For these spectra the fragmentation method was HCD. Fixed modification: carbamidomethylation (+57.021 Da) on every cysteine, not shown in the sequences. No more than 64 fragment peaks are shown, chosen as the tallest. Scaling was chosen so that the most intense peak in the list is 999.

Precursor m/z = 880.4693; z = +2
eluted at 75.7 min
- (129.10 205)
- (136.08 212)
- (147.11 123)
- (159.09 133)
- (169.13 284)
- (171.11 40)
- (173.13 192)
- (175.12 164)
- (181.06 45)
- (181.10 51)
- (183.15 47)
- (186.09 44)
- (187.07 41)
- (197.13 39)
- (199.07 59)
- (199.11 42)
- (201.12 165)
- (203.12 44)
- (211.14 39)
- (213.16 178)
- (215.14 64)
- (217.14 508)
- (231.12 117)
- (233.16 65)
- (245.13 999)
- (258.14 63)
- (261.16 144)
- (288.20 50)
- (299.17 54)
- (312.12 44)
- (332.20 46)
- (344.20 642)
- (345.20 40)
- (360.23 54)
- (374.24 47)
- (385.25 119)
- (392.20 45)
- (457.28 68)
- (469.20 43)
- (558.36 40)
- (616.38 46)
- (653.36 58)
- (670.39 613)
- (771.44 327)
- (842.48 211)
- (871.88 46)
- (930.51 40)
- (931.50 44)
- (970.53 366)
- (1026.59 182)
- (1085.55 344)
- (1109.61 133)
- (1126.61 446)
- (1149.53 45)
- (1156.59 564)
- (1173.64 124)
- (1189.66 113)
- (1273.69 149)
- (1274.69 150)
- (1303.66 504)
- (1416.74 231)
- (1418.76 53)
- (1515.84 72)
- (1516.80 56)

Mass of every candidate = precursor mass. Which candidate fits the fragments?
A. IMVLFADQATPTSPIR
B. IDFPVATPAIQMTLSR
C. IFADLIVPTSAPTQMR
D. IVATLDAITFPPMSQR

Option A: IMVLFADQATPTSPIR. Matches (b and y ions) = 15 for A, 1 for B, 3 for C and 2 for D.

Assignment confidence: very high, 99%
Identified fragments: 171.11: int. TP-CO, 175.12: y1, 181.10: int. TP-H2O, 183.15: int. PI-CO, 187.07: int. AD, 199.11: int. TP, 203.12: int. MV-CO, 211.14: int. PI, 213.16: int. VL, 217.14: a2, 231.12: int. MV, 233.16: int. LF-CO, 245.13: b2, 261.16: int. LF, 288.20: y2, 332.20: int. LFA, 344.20: b3, 360.23: int. VLF, 385.25: y3, 457.28: b4, 653.36: y6-NH3, 670.39: y6, 771.44: y7, 842.48: y8, 970.53: y9, 1085.55: y10, 1156.59: y11, 1303.66: y12, 1416.74: y13, 1515.84: y14